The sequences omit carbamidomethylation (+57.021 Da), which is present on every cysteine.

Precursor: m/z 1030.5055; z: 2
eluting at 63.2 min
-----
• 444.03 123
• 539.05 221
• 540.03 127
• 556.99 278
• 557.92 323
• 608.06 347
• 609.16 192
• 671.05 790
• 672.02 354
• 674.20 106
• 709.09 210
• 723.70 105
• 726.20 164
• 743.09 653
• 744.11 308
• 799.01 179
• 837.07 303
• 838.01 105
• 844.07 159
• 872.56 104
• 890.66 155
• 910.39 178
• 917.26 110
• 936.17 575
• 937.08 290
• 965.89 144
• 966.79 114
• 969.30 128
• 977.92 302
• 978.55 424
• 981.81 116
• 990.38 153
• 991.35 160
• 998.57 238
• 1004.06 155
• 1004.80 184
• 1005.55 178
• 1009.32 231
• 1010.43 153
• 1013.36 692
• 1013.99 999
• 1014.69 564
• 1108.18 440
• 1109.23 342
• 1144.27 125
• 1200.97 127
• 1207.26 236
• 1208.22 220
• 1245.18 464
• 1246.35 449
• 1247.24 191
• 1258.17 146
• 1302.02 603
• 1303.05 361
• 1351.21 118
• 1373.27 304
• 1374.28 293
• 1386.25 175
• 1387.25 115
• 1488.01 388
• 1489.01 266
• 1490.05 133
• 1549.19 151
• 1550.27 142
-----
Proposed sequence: GALVGLYQDSSM(ox)LTFEGQK - probable
Elemental formula: C90H142N22O31S; Error: +1.6 ppm; Explained intensity: 3%; Bonds covered: 3 of 18
Identified fragments:
-----
• 444.03 123 "?"
• 539.05 221 "?"
• 540.03 127 "?"
• 556.99 278 "?"
• 557.92 323 "?"
• 608.06 347 "y5"
• 609.16 192 "?"
• 671.05 790 "?"
• 672.02 354 "?"
• 674.20 106 "b7"
• 709.09 210 "?"
• 723.70 105 "?"
• 726.20 164 "?"
• 743.09 653 "?"
• 744.11 308 "?"
• 799.01 179 "?"
• 837.07 303 "?"
• 838.01 105 "?"
• 844.07 159 "?"
• 872.56 104 "?"
• 890.66 155 "?"
• 910.39 178 "?"
• 917.26 110 "?"
• 936.17 575 "?"
• 937.08 290 "?"
• 965.89 144 "?"
• 966.79 114 "?"
• 969.30 128 "y8"
• 977.92 302 "?"
• 978.55 424 "?"
• 981.81 116 "?"
• 990.38 153 "?"
• 991.35 160 "?"
• 998.57 238 "?"
• 1004.06 155 "?"
• 1004.80 184 "?"
• 1005.55 178 "?"
• 1009.32 231 "?"
• 1010.43 153 "?"
• 1013.36 692 "?"
• 1013.99 999 "?"
• 1014.69 564 "?"
• 1108.18 440 "?"
• 1109.23 342 "?"
• 1144.27 125 "?"
• 1200.97 127 "?"
• 1207.26 236 "?"
• 1208.22 220 "?"
• 1245.18 464 "?"
• 1246.35 449 "?"
• 1247.24 191 "?"
• 1258.17 146 "?"
• 1302.02 603 "?"
• 1303.05 361 "?"
• 1351.21 118 "?"
• 1373.27 304 "?"
• 1374.28 293 "?"
• 1386.25 175 "?"
• 1387.25 115 "?"
• 1488.01 388 "?"
• 1489.01 266 "?"
• 1490.05 133 "?"
• 1549.19 151 "?"
• 1550.27 142 "?"
-----

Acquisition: The protease here was trypsin. MS2 fragmentation method: CID. The fragment scans are low resolution (about ±0.5 m/z).